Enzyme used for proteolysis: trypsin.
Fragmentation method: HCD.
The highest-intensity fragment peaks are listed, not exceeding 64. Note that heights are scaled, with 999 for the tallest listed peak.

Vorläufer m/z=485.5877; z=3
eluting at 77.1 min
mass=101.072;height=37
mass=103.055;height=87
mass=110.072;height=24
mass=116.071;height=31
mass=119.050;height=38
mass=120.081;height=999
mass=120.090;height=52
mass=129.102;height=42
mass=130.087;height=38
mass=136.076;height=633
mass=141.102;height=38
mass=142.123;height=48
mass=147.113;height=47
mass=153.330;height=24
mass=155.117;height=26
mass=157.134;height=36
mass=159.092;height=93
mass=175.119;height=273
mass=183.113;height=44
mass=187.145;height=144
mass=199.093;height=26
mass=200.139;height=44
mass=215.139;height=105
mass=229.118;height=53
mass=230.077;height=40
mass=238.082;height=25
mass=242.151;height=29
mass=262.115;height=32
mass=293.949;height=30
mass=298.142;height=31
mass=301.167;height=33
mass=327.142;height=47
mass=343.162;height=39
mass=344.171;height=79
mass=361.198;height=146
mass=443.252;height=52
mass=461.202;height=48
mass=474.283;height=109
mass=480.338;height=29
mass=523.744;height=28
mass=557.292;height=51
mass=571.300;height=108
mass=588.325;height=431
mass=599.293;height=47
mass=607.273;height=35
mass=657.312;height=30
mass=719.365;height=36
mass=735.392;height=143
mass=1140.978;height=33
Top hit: LTLDNYFNLWR
How sure: 0.99
Modifications: none; Theoretical neutral mass: 1453.7354 Da; Precursor error: +4.0 ppm; Backbone bonds with an ion: 8 of 10; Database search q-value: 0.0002; Observed mass: 1453.741 Da
What each peak is: 120.081 [Imm-F], 136.076 [Imm-Y], 159.092 [Imm-W], 175.119 [y1], 187.145 [a2], 215.139 [b2], 229.118 [internal LD], 230.077 [internal DN], 343.162 [internal LDN], 344.171 [y2-17], 361.198 [y2], 443.252 [b4], 474.283 [y3], 557.292 [b5], 571.300 [y4-17], 588.325 [y4], 735.392 [y5]